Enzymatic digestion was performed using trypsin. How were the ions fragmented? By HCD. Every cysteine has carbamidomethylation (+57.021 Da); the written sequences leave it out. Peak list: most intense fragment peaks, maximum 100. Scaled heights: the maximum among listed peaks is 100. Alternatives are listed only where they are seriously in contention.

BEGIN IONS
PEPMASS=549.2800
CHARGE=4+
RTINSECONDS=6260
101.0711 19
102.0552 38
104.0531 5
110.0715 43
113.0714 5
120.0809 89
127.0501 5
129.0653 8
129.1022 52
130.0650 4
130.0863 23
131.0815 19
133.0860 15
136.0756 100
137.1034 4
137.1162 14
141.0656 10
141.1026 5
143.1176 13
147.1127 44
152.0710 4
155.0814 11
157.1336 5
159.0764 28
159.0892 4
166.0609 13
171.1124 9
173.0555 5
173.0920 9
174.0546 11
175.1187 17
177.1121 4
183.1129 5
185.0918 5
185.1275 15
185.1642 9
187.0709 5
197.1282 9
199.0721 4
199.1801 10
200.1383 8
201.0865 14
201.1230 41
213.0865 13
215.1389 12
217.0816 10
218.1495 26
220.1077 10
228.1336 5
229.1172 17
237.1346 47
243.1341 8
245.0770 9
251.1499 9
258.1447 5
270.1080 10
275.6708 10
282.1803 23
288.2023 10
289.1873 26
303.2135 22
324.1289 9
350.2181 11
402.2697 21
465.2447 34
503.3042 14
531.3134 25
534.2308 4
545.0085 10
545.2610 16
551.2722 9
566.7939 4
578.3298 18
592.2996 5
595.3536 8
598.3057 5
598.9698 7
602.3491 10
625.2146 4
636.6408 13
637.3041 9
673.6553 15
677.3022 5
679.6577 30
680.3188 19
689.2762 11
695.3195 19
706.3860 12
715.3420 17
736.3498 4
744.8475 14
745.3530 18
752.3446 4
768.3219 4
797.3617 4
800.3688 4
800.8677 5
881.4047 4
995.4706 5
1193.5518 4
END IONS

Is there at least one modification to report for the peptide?
Yes, the peptide carries deamidation on N12.

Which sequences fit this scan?
VHLDIQVGEHAN(+0.98)DYAEIAAK
Confidence: 90%

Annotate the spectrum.
101.0711 (Q immonium) | 102.0552 (E immonium) | 110.0715 (H immonium) | 129.1022 (y1-H2O+) | 130.0863 (y1-NH3+) | 136.0756 (Y immonium) | 147.1127 (y1+) | 200.1383 (y2-H2O+) | 201.1230 (y2-NH3+) | 218.1495 (y2+) | 237.1346 (b2+) | 289.1873 (y3+) | 324.1289 (internal GEH) | 350.2181 (b3+) | 402.2697 (y4+) | 465.2447 (b4+) | 531.3134 (y5+) | 578.3298 (b5+) | 602.3491 (y6+) | 695.3195 (y13++) | 706.3860 (b6+) | 715.3420 (b13++) | 744.8475 (y14++) | 745.3530 (y14++ iso1) | 800.3688 (y15-NH3++) | 800.8677 (y15-NH3++ iso1) | 995.4706 (y9+)

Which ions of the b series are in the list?
b2, b3, b4, b5, b6 and b13.

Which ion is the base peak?
The ion Y immonium gives the peak at m/z 136.0756; it corresponds to the immonium ion of tyrosine.

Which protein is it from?
Transmembrane emp24 domain-containing protein 9 (TMED9, Q9BVK6), residues 139 to 158.